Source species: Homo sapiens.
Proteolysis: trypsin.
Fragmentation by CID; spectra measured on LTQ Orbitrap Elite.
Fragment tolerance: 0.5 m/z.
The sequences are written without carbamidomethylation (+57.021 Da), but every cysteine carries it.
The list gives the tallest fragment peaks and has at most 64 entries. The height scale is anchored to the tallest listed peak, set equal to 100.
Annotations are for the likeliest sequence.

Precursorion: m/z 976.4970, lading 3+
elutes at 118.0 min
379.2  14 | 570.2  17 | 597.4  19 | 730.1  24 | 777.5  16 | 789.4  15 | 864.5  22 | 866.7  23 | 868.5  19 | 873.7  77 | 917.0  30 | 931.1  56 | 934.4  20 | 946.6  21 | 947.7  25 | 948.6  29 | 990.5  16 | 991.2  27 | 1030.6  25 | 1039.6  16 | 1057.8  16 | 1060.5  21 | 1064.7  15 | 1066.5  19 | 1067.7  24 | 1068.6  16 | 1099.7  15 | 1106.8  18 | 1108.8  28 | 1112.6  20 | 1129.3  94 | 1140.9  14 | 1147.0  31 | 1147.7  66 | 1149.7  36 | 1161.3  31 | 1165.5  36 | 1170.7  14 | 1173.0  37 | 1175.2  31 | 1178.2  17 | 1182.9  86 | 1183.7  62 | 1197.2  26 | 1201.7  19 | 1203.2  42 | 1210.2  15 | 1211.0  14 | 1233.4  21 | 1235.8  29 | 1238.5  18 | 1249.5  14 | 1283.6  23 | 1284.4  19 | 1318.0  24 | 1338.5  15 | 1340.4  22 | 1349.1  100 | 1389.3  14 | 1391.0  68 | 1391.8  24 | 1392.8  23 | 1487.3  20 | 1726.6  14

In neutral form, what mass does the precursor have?
With 1.00728 as the proton mass, (m/z − 1.00728) × 3 = 2926.469 Da.

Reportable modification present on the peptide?
Yep: oxidation on M16.

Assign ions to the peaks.
570.2 is y4; 1349.1 is y10; 789.4 is y12++ +TQ; 873.7 is y14++ +PA; 931.1 is y15++ +D; 1165.5 is y19++; 1067.7 is b10; 1182.9 is b11 +D; 1099.7 is b20++; 1318.0 is b23++ +CIY; 1391.0 is b24++ +F; 1170.7 is b21-H2O++; 1068.6 is b10 isotope; 1183.7 is b11 isotope

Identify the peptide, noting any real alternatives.
GLIKDALENIDPATQM(+15.99)MILNCIYFK (90%) / GLIKDALENIDPATQMM(+15.99)ILNCIYFK (5%)
The fragments leave the site open.